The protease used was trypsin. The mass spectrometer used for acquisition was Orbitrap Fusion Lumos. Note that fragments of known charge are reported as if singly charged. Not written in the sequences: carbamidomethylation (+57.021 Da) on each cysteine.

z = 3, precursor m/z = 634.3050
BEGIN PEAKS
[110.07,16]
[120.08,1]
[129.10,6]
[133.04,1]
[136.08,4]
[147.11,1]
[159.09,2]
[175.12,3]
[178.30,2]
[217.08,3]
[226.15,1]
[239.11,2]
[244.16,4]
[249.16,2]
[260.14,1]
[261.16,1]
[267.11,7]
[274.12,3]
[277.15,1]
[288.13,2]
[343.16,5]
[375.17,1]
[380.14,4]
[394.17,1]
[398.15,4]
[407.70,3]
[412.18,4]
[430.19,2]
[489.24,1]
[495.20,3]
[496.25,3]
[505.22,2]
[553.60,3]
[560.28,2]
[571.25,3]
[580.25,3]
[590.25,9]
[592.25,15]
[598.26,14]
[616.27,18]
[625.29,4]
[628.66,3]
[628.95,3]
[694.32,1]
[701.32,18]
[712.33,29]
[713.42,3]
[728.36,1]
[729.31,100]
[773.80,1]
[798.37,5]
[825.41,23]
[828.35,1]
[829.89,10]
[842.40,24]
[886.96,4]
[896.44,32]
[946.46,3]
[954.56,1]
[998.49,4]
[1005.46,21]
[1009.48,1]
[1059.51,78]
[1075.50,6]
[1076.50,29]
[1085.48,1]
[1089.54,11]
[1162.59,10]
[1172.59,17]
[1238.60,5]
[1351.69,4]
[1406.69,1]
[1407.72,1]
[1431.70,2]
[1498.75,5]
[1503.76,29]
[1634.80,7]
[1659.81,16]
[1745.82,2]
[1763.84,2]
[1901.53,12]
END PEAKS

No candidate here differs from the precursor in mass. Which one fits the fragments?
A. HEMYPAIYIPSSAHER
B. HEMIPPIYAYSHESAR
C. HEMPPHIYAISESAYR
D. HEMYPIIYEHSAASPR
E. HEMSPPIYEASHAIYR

Answer: C, HEMPPHIYAISESAYR.

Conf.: high, 99%
Fragment matches: 175.12: y1 | 496.25: y4 | 625.29: y5 | 712.33: y6 | 825.41: y7 | 896.44: y8 | 1059.51: y9 | 1172.59: y10 | 1406.69: y12 | 1503.76: y13 | 1634.80: y14 | 1763.84: y15 | 267.11: b2 | 398.15: b3 | 495.20: b4 | 592.25: b5 | 729.31: b6 | 842.40: b7 | 1005.46: b8 | 1076.50: b9 | 694.32: y6-H2O | 1745.82: y15-H2O | 380.14: b3-H2O | 239.11: a2 | 701.32: a6 | 217.08: SE internal | 249.16: IY-CO internal | 277.15: IY internal | 110.07: imm. H | 136.08: imm. Y